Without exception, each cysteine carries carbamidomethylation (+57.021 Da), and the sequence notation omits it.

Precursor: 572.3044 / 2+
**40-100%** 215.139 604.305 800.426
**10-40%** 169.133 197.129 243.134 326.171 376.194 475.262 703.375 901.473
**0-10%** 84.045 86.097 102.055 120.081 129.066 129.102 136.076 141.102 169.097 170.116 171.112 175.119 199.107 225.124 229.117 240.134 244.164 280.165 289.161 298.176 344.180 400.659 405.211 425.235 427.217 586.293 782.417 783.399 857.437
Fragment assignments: [(175.119, "y1 +R"), (289.161, "y3 +GG"), (376.194, "y4 +S"), (475.262, "y5 +V"), (604.305, "y6 +E"), (703.375, "y7 +V"), (800.426, "y8 +P"), (901.473, "y9 +T"), (243.134, "b2 +EI"), (344.180, "b3 +T"), (586.293, "y6-H2O"), (782.417, "y8-H2O"), (783.399, "y8-NH3"), (225.124, "b2-H2O"), (326.171, "b3-H2O"), (102.055, "a1"), (215.139, "a2"), (169.133, "internal-PV-CO"), (171.112, "internal-TP-CO"), (197.129, "internal-PV"), (199.107, "internal-TP"), (229.117, "internal-VE"), (280.165, "internal-TPV-H2O"), (298.176, "internal-TPV"), (427.217, "internal-TPVE"), (84.045, "Imm-E-H2O"), (86.097, "Imm-L/I")]
Matches:
  EITPVEVSGGR | 99%
Modifications: none; Elemental formula: C48H82N14O18; Calculated mass: 1142.5932 Da; Share of listed intensity explained: 94%; Backbone bonds with an ion: 8 of 10; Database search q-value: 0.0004; From protein: acetyl-CoA C-acetyltransferase (BJF96_g4310, A0A2J8ECN1); Organism: Verticillium dahliae

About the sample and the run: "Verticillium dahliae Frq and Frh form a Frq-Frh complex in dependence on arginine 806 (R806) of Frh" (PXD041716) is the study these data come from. Biological source: Verticillium dahliae JR2. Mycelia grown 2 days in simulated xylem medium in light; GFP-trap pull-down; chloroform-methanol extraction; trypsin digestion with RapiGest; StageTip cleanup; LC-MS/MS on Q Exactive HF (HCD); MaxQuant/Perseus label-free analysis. Proteolytic enzyme: trypsin. Acquired on Q Exactive HF. Peaks come from MaxQuant's processed lists, in which most multiply charged fragments are given as 1+.